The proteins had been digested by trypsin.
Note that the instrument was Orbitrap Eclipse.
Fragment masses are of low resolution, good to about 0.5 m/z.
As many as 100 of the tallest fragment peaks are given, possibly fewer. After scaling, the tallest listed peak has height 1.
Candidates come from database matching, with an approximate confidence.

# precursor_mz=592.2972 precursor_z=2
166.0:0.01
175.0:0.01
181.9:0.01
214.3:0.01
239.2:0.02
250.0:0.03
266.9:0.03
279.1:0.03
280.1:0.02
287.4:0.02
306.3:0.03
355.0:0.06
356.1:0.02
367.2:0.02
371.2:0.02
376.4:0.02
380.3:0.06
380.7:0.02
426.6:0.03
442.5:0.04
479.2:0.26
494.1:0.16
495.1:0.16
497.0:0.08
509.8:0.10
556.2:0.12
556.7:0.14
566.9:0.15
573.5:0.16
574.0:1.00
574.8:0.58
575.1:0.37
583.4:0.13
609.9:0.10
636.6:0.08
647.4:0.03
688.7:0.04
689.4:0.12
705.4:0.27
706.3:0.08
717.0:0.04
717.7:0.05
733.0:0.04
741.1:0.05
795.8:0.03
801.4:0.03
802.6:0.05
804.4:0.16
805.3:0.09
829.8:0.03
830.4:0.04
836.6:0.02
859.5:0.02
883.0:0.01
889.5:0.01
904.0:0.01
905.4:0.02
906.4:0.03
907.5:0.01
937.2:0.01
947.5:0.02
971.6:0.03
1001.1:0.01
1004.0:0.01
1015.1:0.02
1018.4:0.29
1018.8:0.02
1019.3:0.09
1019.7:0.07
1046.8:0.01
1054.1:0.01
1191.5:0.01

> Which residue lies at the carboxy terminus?
Phenylalanine, i.e. F.

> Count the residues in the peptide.
It has 10 residues.

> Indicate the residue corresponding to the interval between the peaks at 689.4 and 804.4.
Measured gap 115.0 versus residue mass 115.0: a match to aspartate (D).

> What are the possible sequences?
YDLSPIDTLF, probability 99%

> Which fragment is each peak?
380.3,y3
705.4,y6
479.2,b4
689.4,b6
804.4,b7
1018.4,b9
583.4,precursor-H2O++
706.3,y6 isotope
805.3,b7 isotope

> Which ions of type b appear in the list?
b4, b6, b7 and b9.